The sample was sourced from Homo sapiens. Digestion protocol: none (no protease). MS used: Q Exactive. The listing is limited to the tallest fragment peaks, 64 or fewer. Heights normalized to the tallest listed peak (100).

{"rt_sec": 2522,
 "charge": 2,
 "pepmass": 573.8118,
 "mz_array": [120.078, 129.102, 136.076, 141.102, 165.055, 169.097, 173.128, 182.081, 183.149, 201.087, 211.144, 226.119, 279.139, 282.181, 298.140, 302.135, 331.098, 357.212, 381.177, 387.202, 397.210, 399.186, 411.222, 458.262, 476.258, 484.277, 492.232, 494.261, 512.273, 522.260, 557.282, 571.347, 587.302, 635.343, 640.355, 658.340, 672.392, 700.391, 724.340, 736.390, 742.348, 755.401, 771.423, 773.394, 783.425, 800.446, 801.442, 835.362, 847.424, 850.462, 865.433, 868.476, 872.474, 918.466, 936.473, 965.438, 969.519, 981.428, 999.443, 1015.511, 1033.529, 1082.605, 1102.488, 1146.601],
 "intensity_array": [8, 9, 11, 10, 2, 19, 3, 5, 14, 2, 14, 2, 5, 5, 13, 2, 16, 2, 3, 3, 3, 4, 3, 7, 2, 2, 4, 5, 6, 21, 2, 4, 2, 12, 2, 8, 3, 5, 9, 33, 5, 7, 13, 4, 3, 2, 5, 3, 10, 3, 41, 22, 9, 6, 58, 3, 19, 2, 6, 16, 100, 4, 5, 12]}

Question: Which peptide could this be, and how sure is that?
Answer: LPAETIKDLM[+15.9949] [secure]

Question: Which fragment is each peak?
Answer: int PA-CO at 141.102, int PA at 169.097, a2 at 183.149, int AE at 201.087, b2 at 211.144, y2 at 279.139, b3 at 282.181, int PAE at 298.140, int AET at 302.135, int IKD at 357.212, int PAET at 399.186, b4 at 411.222, y4-CH4SO at 458.262, a5 at 484.277, b5-H2O at 494.261, b5 at 512.273, y4 at 522.260, y5-CH4SO at 571.347, y5 at 635.343, y6-CH4SO at 672.392, y6 at 736.390, y7-H2O at 847.424, b8-H2O at 850.462, y7 at 865.433, b8 at 868.476, y8-CH4SO at 872.474, y8-H2O at 918.466, y8 at 936.473, y9-CH4SO at 969.519, y9-H2O at 1015.511, y9 at 1033.529, precursor at 1146.601

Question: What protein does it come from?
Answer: Cyclin-dependent kinase 4 (CDK4, P11802), residues 112 to 121.

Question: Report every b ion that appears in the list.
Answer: b2, b3, b4, b5 and b8.

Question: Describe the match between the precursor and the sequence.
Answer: theoretical_mz=573.8074; error=+7.7 ppm.